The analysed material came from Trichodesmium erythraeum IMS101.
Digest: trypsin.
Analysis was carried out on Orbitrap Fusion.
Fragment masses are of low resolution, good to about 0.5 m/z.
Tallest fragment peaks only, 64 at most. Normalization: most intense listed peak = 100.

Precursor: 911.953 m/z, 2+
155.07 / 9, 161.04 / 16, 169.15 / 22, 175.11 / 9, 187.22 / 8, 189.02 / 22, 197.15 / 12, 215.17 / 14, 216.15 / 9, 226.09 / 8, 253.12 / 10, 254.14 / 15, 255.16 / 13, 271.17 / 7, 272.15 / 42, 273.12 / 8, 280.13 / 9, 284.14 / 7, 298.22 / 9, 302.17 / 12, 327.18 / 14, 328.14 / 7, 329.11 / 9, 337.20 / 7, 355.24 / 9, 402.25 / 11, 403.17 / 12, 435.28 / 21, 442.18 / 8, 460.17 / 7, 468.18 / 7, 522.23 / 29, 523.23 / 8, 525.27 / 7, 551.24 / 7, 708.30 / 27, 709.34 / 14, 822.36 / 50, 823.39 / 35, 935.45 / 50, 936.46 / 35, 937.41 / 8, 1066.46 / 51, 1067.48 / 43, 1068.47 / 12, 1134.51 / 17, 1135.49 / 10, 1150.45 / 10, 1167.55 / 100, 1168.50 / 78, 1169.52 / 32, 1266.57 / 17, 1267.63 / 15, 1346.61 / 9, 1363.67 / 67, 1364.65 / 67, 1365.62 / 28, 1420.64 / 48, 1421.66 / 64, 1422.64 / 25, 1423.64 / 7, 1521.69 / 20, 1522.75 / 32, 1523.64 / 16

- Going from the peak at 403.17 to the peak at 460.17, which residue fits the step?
  Difference 57.00, in line with glycine (G) (residue mass 57.02).

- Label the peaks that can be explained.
  175.11: y1; 272.15: y2; 435.28: y3; 522.23: y4; 708.30: y5; 822.36: y6; 935.45: y7; 1066.46: y8; 1167.55: y9; 1266.57: y10; 1363.67: y11; 1420.64: y12; 1521.69: y13; 189.02: b2; 302.17: b3; 403.17: b4; 460.17: b5; 254.14: y2-H2O; 1150.45: y9-NH3; 1346.61: y11-NH3; 284.14: b3-H2O; 442.18: b5-H2O; 161.04: a2; 523.23: y4 13C; 709.34: y5 13C; 936.46: y7 13C; 1067.48: y8 13C; 1168.50: y9 13C; 1267.63: y10 13C; 1364.65: y11 13C

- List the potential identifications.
  * GMLTGPVTMLNWSYPR: 0.99

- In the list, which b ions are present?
  b2, b3, b4 and b5.

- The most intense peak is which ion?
  m/z 1167.55 = y9; the last 9 residues (TMLNWSYPR), charge 1+.

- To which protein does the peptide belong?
  5-methyltetrahydropteroyltriglutamate--homocysteine methyltransferase (metE, Q117R7), residues 541 to 556.